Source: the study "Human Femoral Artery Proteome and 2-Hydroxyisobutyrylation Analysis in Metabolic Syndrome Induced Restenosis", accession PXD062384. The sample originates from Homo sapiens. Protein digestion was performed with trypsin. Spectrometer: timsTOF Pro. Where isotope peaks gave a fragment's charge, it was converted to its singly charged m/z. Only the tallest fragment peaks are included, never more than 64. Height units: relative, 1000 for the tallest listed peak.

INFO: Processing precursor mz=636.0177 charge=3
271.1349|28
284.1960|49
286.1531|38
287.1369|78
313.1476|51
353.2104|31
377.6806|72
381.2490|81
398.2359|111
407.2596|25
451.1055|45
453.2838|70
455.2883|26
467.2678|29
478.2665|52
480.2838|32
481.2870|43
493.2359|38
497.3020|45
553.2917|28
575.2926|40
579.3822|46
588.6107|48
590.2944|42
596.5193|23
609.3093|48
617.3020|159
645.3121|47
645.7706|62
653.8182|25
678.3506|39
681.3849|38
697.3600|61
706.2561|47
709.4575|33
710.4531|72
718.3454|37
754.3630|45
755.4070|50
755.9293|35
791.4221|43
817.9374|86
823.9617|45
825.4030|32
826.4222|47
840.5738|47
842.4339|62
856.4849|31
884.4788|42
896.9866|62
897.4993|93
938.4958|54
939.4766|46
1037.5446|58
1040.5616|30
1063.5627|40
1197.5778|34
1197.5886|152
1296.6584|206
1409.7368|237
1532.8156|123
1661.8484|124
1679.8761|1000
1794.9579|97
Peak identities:
617.3020: y5
754.3630: y6 +H
377.6806: y6(2+)
825.4030: y7 +A
938.4958: y8 +L
1037.5446: y9 +V
1197.5886: y10 +C[+57.0215]
1296.6584: y11 +V
1409.7368: y12 +L
1679.8761: y15 +GNV
896.9866: y16(2+) +L
284.1960: b3 +LLG
398.2359: b4 +N
497.3020: b5 +V
709.4575: b7 +LV
590.2944: y10-H2O(2+)
1661.8484: y15-H2O
480.2838: b5-NH3
Candidate: LLGNVLVC[+57.0215]VLAHHFGKE [99%]
Error: +0.9 ppm; Matched intensity: 53%; Bonds covered: 12 of 16; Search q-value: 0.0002; From protein: Hemoglobin subunit beta (HBB, P68871); Position in protein: 106-122; Species: Homo sapiens